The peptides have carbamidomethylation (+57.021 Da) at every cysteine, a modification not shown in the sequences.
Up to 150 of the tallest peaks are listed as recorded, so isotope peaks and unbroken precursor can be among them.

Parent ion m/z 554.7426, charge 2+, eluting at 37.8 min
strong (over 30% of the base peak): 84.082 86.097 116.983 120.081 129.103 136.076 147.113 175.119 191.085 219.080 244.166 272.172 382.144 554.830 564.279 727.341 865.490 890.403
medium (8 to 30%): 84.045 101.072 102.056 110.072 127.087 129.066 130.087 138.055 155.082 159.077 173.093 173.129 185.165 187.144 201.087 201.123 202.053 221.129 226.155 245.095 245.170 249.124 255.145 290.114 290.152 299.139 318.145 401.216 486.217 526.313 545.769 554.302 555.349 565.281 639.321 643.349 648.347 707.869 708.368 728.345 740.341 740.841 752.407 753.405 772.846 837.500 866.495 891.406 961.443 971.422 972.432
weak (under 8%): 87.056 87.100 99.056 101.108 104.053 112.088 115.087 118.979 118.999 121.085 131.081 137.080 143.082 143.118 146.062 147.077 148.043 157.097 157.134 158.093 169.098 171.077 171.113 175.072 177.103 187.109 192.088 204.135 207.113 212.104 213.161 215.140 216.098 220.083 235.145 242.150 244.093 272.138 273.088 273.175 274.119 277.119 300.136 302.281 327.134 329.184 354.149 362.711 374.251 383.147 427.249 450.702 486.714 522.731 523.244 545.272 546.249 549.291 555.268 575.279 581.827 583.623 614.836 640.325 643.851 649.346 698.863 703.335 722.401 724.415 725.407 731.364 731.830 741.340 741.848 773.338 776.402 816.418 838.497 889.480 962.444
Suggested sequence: M[Oxidation]AYYYEPR
Match probability: 99%
Could also be: none close
Mass error: +1.0 ppm; Source protein: mRNA binding protein (Esi_0007_0148, D8LRS9); Position in protein: 250-257; Protein's organism: Ectocarpus siliculosus; Precursor neutral mass: 1107.471 Da
Peak labels:
175.119,y1
272.172,y2
401.216,y3
564.279,y4
727.341,y5
890.403,y6
961.443,y7
219.080,b2
382.144,b3
158.093,y1-NH3
255.145,y2-NH3
155.082,b2-CH4SO
318.145,b3-CH4SO
191.085,a2
354.149,a3
84.045,immonium E-H2O
102.056,immonium E
104.053,immonium M
112.088,immonium R-NH3
136.076,immonium Y
137.080,immonium Y M+1
192.088,a2 M+1
220.083,b2 M+1
273.175,y2 M+1
383.147,b3 M+1
565.281,y4 M+1
728.345,y5 M+1
891.406,y6 M+1
962.444,y7 M+1

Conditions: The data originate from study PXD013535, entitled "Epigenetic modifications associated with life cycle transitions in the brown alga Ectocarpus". Material from Ectocarpus siliculosus was analysed. Histones acid-extracted from isolated nuclei, TCA-precipitated, separated on 14% SDS-PAGE; bands excised and digested with trypsin/LysC (or chymotrypsin, ArgC, elastase); nanoLC-MS/MS on Q Exactive HF-X or TripleTOF 6600, Mascot search. Experimental condition: strain: Ec32; material: histones from isolated nuclei; extract: acid-extracted histones, SDS-PAGE gel band, protease digest. Peptides were produced with trypsin as the protease. These are HCD spectra acquired on Q Exactive HF-X.